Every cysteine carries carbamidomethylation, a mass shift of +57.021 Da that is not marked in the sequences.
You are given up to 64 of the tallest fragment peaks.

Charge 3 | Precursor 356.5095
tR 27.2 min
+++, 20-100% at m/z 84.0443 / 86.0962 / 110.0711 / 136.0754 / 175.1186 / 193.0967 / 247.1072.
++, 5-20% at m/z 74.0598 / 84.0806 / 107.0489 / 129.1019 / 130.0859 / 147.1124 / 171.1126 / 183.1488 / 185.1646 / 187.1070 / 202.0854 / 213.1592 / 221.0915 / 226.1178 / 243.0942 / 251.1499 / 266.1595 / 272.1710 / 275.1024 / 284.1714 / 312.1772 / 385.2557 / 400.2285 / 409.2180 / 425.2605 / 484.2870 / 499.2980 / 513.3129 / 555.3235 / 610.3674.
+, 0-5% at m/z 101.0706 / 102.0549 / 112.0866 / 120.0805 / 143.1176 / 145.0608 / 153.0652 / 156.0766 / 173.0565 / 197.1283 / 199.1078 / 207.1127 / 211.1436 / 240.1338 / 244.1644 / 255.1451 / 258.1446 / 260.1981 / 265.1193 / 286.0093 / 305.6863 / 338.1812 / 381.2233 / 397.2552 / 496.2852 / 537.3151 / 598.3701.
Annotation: 147.1124 y1 +K; 74.0598 y1++; 284.1714 y2 +H; 397.2552 y3 +L; 484.2870 y4 +S; 555.3235 y5 +A; 240.1338 y6+++ +Y; 129.1019 y1-H2O; 130.0859 y1-NH3; 266.1595 y2-H2O; 537.3151 y5-H2O; 275.1024 b2-H2O; 102.0549 a1; 265.1193 a2; 193.0967 int(YG-CO); 221.0915 int(YG); 251.1499 int(LH); 338.1812 int(SLH); 409.2180 int(ASLH); 84.0443 E-H2O immonium; 84.0806 K-NH3 immonium; 86.0962 L/I immonium; 110.0711 H immonium; 136.0754 Y immonium
Proposed peptide: EYGYASLHK
Confidence: high
Formula: C49H70N12O15
Precursor mass error: -1.6 ppm
Bonds covered: 6 of 8
Protein: Chromodomain-helicase-DNA-binding protein 1 (CHD1, O14646)
Residues: 680-688
Protein's organism: Homo sapiens

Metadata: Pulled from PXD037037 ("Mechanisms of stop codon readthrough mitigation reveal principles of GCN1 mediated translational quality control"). The study's record names Caenorhabditis elegans and Homo sapiens. Digestion: trypsin. Run on Q Exactive HF, fragmented with HCD.